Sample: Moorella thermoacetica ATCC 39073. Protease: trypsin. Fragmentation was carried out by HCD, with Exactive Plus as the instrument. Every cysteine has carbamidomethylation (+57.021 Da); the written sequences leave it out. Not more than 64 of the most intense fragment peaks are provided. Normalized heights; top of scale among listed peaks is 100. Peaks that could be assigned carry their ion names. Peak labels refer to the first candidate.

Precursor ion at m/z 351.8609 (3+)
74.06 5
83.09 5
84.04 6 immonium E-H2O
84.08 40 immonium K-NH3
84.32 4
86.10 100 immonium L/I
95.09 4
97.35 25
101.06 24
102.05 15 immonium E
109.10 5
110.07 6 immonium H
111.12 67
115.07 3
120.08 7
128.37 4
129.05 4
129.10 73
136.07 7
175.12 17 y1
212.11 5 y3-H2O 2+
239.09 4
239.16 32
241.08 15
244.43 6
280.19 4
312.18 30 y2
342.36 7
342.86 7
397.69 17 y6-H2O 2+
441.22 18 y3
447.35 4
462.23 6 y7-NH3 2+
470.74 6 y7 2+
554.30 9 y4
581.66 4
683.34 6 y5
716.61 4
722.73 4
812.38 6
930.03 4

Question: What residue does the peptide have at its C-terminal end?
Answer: R (arginine).

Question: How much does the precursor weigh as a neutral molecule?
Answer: Applying (m/z − 1.00728) × 3 yields 1052.561 Da.

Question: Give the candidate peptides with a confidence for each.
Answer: LKEEIEHR, probability 99%

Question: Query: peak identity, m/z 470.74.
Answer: It is y7 2+ at m/z 470.74: the last 7 residues (KEEIEHR), charge 2+.

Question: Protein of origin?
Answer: 2-hydroxyglutaryl-CoA dehydratase, D-component (Moth_1418, Q2RIK8), residues 196 to 203 (not unique: other genes encoding it, 1).

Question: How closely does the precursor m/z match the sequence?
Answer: The mass error is -0.6 ppm, as the calculated m/z is 351.8611.

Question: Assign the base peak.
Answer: The ion immonium L/I accounts for m/z 86.10: the immonium ion of leucine or isoleucine.